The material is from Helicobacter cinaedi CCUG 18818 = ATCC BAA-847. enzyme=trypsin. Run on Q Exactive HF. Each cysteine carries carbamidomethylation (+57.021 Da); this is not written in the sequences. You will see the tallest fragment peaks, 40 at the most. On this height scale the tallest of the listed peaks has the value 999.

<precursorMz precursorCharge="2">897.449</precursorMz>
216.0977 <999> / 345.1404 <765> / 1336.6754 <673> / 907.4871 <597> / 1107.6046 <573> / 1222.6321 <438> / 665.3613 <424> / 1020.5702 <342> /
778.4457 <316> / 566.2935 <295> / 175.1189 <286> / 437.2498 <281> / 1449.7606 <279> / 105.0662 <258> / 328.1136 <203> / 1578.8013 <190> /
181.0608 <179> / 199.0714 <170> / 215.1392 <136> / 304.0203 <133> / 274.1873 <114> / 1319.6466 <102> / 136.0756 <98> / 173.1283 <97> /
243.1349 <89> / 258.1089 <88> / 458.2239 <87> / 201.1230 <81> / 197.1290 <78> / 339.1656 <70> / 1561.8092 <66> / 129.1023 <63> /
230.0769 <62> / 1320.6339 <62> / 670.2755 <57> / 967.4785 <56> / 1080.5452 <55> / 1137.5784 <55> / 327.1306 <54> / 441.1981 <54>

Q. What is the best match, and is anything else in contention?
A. SQELNDSIEIVEYVR
Certainty: 99%
Close rivals: none

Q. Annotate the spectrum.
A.
ion	m/z
immonium Y	136.0756
int SI-28	173.1283
y1	175.1189
b2-17	199.0714
int SI	201.1230
int EL-28	215.1392
b2	216.0977
int ND	230.0769
int EL	243.1349
int QE	258.1089
y2	274.1873
b3-18	327.1306
b3-17	328.1136
b3	345.1404
y3	437.2498
b4-17	441.1981
b4	458.2239
y4	566.2935
y5	665.3613
y6	778.4457
y7	907.4871
y8	1020.5702
y9	1107.6046
y10	1222.6321
y11-17	1319.6466
y11	1336.6754
y12	1449.7606
y13	1578.8013

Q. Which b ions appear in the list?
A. b2, b3 and b4.

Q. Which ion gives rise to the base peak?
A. Assignment for m/z 216.0977: b2, i.e. the first 2 residues (SQ), charge 1+.

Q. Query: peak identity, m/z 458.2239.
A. Peak at m/z 458.2239, assigned b4: the first 4 residues (SQEL), charge 1+.

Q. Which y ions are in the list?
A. y1, y2, y3, y4, y5, y6, y7, y8, y9, y10, y11, y12 and y13.